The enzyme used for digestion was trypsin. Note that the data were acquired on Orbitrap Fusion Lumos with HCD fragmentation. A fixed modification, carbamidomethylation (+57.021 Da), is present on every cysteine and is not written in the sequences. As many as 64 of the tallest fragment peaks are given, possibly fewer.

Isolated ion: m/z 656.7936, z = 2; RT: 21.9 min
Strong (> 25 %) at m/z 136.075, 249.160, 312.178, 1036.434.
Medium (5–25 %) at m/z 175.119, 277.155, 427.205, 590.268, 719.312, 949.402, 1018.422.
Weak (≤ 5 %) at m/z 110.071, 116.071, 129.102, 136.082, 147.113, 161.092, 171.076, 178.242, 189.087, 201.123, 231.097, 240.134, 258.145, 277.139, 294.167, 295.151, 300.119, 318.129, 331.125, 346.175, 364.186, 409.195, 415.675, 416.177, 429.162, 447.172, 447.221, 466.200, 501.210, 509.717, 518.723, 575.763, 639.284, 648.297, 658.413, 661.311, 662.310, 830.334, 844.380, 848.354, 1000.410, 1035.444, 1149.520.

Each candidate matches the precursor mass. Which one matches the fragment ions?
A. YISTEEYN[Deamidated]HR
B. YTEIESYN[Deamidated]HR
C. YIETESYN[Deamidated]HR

The answer is YISTEEYN[Deamidated]HR, option A.

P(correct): 99%
Matched peaks: 175.119 y_1 | 312.178 y_2 | 427.205 y_3 | 590.268 y_4 | 719.312 y_5 | 848.354 y_6 | 949.402 y_7 | 1036.434 y_8 | 518.723 y_8++ | 1149.520 y_9 | 277.155 b_2 | 364.186 b_3 | 294.167 y_2-H2O | 295.151 y_2-NH3 | 409.195 y_3-H2O | 415.675 y_6-H2O++ | 466.200 y_7-H2O++ | 1018.422 y_8-H2O | 509.717 y_8-H2O++ | 346.175 b_3-H2O | 447.221 b_4-H2O | 249.160 a_2 | 161.092 internal-ST-CO | 171.076 internal-ST-H2O | 189.087 internal-ST | 201.123 internal-IS | 231.097 internal-TE | 300.119 internal-STE-H2O | 318.129 internal-STE | 447.172 internal-STEE | 110.071 imm H | 136.075 imm Y